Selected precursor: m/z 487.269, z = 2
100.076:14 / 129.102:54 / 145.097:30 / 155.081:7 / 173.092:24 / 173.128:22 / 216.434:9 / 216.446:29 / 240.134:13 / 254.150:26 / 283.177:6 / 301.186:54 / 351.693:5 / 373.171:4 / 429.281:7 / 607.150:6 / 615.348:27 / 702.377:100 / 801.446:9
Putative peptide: ATVSGEKPGK
Probability correct: 0.99
Other possibilities: none
PTMs: none
Elemental formula: C41H72N12O15
Calculated mass: 972.5240 Da
Explained intensity: 79%
Backbone bonds with an ion: 5 of 9
Stretches of unproven order: A1-T2, G5-E6, P8-K10
Fragment assignments:
y3: 301.19
y4: 429.28
y6: 615.35
y7: 702.38
y7²⁺: 351.69
y8: 801.45
b2: 173.09
y1-H2O: 129.10
y3-H2O: 283.18
b2-H2O: 155.08
b3-H2O: 254.15
a2: 145.10
internal VSGE: 373.17

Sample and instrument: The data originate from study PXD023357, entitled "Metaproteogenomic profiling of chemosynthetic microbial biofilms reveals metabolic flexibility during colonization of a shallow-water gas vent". Recorded for this sample: organism: microbial mat metagenome (Epsilon- and Gammaproteobacteria); material: filamentous microbial biofilm; setting: shallow-water marine gas vent, about 3 m depth; extract: total protein, Laemmli buffer and urea, in-gel trypsin digest; method: label-free nanoLC-MS/MS, C18, Q Exactive HF, data-dependent acquisition. Proteins were subjected to digestion with trypsin.